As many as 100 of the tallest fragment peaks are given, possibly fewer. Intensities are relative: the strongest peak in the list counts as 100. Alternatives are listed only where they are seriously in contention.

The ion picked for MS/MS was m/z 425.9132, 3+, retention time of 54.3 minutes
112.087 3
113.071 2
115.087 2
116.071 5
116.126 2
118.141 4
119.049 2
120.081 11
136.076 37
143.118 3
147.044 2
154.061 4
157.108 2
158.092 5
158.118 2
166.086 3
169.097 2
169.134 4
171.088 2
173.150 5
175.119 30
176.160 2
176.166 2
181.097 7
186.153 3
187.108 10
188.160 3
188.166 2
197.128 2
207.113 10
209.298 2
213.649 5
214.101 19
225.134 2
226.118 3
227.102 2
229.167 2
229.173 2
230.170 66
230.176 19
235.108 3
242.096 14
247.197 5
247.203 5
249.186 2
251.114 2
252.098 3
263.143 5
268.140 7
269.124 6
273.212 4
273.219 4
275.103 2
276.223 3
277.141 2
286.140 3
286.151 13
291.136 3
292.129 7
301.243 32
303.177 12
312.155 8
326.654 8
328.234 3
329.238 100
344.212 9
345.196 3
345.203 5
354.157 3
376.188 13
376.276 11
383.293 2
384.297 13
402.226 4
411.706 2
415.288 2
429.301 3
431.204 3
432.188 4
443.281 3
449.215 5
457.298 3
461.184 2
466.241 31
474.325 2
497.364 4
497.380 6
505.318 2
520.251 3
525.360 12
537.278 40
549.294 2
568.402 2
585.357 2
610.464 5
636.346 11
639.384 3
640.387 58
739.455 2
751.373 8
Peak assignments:
175.119 → y1
303.177 → y2
466.241 → y3
537.278 → y4
636.346 → y5
751.373 → y6
376.188 → y6++
329.238 → b1
525.360 → b3
640.387 → b4
739.455 → b5
157.108 → y1-H2O
158.092 → y1-NH3
286.151 → y2-NH3
449.215 → y3-NH3
520.251 → y4-NH3
301.243 → a1
497.364 → a3
169.134 → int(PV-CO)
197.128 → int(PV)
207.113 → int(AY-CO)
235.108 → int(AY)
286.140 → int(DVA)
292.129 → int(YQ)
312.155 → int(PVD)
112.087 → Imm-R-NH3
136.076 → Imm-Y
230.170 → tag ion
Sequences that fit:
  [+229.1629]-VPVDVAYQR, probability 99%
Modifications: a TMT 6/10/11-plex tag on the N-terminus; Formula: C55[13C]4H95N14[15N]O16; Calculated monoisotopic mass: 1274.7186 Da; Error: -0.6 ppm; Explained intensity: 63%; Backbone bonds with an ion: 7 of 8

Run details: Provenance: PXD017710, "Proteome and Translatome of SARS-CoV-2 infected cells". The material is from Homo sapiens. Sample conditions: run type: fraction series; material: cells; fraction: 3. The digestion used trypsin. How were the spectra acquired? On Q Exactive HF, using HCD.